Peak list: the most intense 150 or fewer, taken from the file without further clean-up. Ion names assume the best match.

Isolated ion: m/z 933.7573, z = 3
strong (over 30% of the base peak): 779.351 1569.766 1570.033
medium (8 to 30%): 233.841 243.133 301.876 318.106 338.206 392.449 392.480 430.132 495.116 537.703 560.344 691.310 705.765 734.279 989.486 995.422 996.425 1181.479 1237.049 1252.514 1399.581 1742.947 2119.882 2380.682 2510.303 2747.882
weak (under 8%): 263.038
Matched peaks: 779.351 is y6; 995.422 is y8; 1181.479 is y10; 1252.514 is y11; 1399.581 is y12; 338.206 is b3; 996.425 is y8+i
Call: [Gln->pyro-Glu]-QLLEDSLQAQQYFADASEAESWMR
Certainty: highly likely
Alternative assignments: none
Modifications: cyclisation to pyroglutamate on the N-terminus; Molecular formula: C122H179N31O43S; Calculated mass: 2798.2494 Da; Precursor error: +0.2 ppm; Intensity explained: 25%; Backbone bonds with an ion: 6 of 23; Protein match: Spectrin alpha chain (A0A5K4F8H0); Protein's organism: Schistosoma mansoni; Measured neutral mass: 2798.250 Da

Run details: The specimen is from Schistosoma mansoni. Digest: trypsin.